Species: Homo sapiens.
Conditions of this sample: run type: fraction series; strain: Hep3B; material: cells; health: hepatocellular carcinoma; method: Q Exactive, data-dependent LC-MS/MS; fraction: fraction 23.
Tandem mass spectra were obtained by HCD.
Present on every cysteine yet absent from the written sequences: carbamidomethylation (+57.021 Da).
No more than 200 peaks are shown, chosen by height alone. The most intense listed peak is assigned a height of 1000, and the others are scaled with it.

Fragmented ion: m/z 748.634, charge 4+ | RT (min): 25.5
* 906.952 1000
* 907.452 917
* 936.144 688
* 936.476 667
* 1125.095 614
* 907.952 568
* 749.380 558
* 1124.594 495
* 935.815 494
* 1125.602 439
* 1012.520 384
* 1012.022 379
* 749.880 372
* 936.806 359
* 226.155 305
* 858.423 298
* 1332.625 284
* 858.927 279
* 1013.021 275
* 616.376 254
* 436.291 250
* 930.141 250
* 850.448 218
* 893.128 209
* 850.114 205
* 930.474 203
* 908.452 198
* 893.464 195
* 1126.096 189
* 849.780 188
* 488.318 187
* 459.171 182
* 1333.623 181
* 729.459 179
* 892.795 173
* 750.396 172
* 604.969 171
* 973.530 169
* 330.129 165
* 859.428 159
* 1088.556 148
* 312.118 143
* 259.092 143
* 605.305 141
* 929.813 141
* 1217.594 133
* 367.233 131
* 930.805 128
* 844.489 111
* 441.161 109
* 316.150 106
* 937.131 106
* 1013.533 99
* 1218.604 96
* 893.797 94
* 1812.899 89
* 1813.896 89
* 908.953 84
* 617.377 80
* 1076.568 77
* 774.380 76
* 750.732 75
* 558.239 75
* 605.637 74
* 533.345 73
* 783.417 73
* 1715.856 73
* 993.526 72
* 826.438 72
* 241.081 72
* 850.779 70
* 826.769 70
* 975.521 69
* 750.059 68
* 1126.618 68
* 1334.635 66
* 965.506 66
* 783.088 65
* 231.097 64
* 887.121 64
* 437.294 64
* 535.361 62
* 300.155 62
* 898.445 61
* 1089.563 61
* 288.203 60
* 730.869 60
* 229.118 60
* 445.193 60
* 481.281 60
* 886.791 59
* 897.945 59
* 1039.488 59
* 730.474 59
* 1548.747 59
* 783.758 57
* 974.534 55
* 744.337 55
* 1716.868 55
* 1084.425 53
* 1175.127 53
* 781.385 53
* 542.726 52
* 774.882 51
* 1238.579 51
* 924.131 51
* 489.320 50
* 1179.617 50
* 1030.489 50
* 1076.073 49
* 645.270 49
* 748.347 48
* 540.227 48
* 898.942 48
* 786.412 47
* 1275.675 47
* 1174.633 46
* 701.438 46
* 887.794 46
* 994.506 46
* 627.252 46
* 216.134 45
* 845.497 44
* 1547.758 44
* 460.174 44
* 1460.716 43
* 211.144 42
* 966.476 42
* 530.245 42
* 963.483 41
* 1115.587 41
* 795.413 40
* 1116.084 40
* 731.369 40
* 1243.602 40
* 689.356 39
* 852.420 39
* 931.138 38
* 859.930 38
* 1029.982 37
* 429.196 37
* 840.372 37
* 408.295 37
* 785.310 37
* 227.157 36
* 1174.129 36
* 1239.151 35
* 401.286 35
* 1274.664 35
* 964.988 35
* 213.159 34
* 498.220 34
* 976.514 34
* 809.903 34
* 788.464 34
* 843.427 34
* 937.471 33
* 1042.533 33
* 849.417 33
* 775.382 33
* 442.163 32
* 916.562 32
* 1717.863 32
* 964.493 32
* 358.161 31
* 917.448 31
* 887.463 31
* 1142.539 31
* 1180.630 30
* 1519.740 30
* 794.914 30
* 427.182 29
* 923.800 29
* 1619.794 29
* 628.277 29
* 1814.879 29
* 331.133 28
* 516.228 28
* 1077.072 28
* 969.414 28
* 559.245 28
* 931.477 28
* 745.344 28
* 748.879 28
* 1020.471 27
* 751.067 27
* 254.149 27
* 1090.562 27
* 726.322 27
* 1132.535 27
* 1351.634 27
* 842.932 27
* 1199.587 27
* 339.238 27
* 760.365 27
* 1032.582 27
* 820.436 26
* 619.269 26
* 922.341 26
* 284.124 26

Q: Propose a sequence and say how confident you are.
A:
1. SVEEAEVPKPLPPASKDEDEDIQSILR	near certain

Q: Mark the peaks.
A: internal-PL 211.14, internal-SK 216.13, internal-PK 226.16, internal-PK M+1 227.16, internal-VE 229.12, internal-EE-28 231.10, internal-EE-18 241.08, internal-EE 259.09, y(2) 288.20, internal-AEV 300.16, internal-EEA-18 312.12, b(3) 316.15, internal-EEA 330.13, internal-EEA M+1 331.13, internal-KPL 339.24, internal-VEE 358.16, y(3) 401.29, b(4)-18 427.18, internal-VEEA 429.20, internal-PKPL 436.29, internal-PKPL M+1 437.29, b(4) 445.19, internal-EEAE 459.17, internal-EEAE M+1 460.17, y(4) 488.32, y(4) M+1 489.32, b(5)-18 498.22, b(5) 516.23, internal-PKPLP 533.35, y(16)^3+ 604.97, y(16)^3+ M+1 605.31, y(16)^3+ M+2 605.64, y(5) 616.38, y(5) M+1 617.38, b(6) 645.27, b(7)-18 726.32, y(6) 729.46, y(12)^2+ 730.87, y(12)^2+ M+1 731.37, b(7) 744.34, b(7) M+1 745.34, y(13)^2+ 774.38, y(13)^2+ M+1 774.88, y(13)^2+ M+2 775.38, y(21)^3+ 783.09, y(21)^3+ M+1 783.42, y(21)^3+ M+2 783.76, y(14)^2+ 809.90, y(7) 844.49, y(7) M+1 845.50, y(15)-18^2+ 849.42, y(23)^3+ 849.78, y(23)^3+ M+1 850.11, y(23)^3+ M+2 850.45, y(23)^3+ M+3 850.78, y(15)^2+ 858.42, y(15)^2+ M+1 858.93, y(15)^2+ M+2 859.43, y(15)^2+ M+3 859.93, y(24)^3+ 892.80, y(24)^3+ M+1 893.13, y(24)^3+ M+2 893.46, y(24)^3+ M+3 893.80, y(16)-18^2+ 897.95, y(16)-18^2+ M+1 898.45, y(16)-18^2+ M+2 898.94, y(16)^2+ 906.95, y(16)^2+ M+1 907.45, y(16)^2+ M+2 907.95, y(16)^2+ M+3 908.45, y(25)^3+ 935.82, y(25)^3+ M+1 936.14, y(25)^3+ M+2 936.48, y(25)^3+ M+3 936.81, y(17)^2+ 963.48, y(8) 973.53, y(8) M+1 974.53, y(18)^2+ 1012.02, y(18)^2+ M+1 1012.52, y(18)^2+ M+2 1013.02, y(19)^2+ 1076.07, y(19)^2+ M+1 1076.57, y(19)^2+ M+2 1077.07, y(9) 1088.56, y(9) M+1 1089.56, y(9) M+2 1090.56, y(20)-18^2+ 1115.59, y(20)-18^2+ M+1 1116.08, y(20)^2+ 1124.59, y(20)^2+ M+1 1125.10, y(20)^2+ M+2 1125.60, y(20)^2+ M+3 1126.10, y(21)^2+ 1174.13, y(21)^2+ M+1 1174.63, y(21)^2+ M+2 1175.13, b(11) 1179.62, b(11) M+1 1180.63, y(10)-18 1199.59, y(10) 1217.59, y(10) M+1 1218.60, b(23)-18^2+ 1243.60, y(11) 1332.63, y(11) M+1 1333.62, y(11) M+2 1334.64, y(12) 1460.72, y(13) 1547.76, y(15) 1715.86, y(15) M+1 1716.87, y(15) M+2 1717.86, y(16) 1812.90, y(16) M+1 1813.90

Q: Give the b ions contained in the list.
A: b3, b4, b5, b6, b7 and b11.